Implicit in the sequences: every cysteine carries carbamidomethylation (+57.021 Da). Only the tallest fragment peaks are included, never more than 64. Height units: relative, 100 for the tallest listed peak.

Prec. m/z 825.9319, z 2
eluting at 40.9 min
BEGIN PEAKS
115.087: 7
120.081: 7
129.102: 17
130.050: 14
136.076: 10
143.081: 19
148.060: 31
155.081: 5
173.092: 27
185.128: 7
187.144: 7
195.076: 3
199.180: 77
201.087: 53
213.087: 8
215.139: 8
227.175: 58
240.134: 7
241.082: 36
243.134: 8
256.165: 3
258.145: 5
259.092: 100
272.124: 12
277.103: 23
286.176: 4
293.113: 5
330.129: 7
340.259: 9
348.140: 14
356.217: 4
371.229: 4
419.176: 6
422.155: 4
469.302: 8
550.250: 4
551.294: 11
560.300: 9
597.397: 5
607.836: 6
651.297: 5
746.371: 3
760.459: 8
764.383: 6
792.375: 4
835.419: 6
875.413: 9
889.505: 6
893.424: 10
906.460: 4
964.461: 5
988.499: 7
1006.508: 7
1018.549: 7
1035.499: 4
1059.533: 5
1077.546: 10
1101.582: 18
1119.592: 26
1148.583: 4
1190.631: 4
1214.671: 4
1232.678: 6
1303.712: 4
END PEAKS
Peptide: LILEKYEETLAAEE, near certain, 99%
Precursor mass error: +5.6 ppm | Bonds covered: 12 of 13 | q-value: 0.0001 | Protein: Putative septation protein SpoVG (spoVG_5, C7G8C5)
Fragment annotation:
y2-H2O 259.092
a2 199.180
b2 227.175
internal-AE 201.087
y1 148.060
internal-AE-CO 173.092
b9 1119.592
y2 277.103
internal-AA 143.081
b9-H2O 1101.582
y3 348.140
y1-H2O 130.050
internal-AAE 272.124
b9-H2O^2+ 551.294
immonium Y 136.076
b9^2+ 560.300
b3 340.259
internal-TL 215.139
internal-LE 243.134
b4 469.302
b6 760.459
internal-LA 185.128
b8 1018.549
internal-AA-CO 115.087
internal-TL-CO 187.144
internal-EK-H2O 240.134
y3-H2O 330.129
b7 889.505
b10 1232.678
b10-H2O^2+ 607.836
y4 419.176
b5 597.397
internal-EK 258.145
internal-YE 293.113
internal-ILE 356.217
b11 1303.712
internal-LEK 371.229
internal-TLA 286.176
b10-H2O 1214.671
internal-YEE 422.155
internal-EKYE 550.250
internal-LAA 256.165

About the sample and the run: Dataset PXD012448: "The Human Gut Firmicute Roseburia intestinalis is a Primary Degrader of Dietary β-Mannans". The biological material was derived from Roseburia intestinalis L1-82. Mid-exponential cultures; bead-beating lysis, TCA precipitation, SDS-PAGE cut into five slices, in-gel tryptic digestion, C18 ZipTip desalting; nanoLC-MS/MS on Q Exactive; MaxQuant label-free quantification. Conditions of this sample: strain: L1-82; genome: PRJNA30005; medium: YCFA with 0.5% glucose; time: mid-exponential phase. Digestion protease: trypsin. Which instrument and fragmentation? Q Exactive and HCD.